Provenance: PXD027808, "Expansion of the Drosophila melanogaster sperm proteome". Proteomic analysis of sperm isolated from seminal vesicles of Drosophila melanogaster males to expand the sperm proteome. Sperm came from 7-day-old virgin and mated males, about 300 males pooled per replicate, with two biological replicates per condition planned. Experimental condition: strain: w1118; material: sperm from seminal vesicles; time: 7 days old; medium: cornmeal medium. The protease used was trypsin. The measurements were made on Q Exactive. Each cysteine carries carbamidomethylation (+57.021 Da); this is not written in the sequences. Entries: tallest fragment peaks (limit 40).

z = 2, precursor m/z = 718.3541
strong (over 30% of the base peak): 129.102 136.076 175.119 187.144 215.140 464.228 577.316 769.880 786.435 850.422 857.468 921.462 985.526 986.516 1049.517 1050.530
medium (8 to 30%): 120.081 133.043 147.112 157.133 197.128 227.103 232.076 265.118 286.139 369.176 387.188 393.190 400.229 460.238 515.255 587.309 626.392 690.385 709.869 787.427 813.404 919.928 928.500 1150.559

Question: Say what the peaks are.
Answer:
- 175.119: y1
- 393.190: y3
- 464.228: y4
- 577.316: y5
- 690.385: y6
- 850.422: y7
- 921.462: y8
- 1049.517: y10
- 1150.559: y11
- 286.139: b3
- 387.188: b4
- 515.255: b6
- 400.229: y4-CH4SO
- 626.392: y6-CH4SO
- 857.468: y8-CH4SO
- 928.500: y9-CH4SO
- 985.526: y10-CH4SO
- 369.176: b4-H2O
- 133.043: Imm-C(cam)
- 1050.530: y10 iso1

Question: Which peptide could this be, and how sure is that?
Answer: GDLTGAACILAAM(ox)R
Assignment confidence: high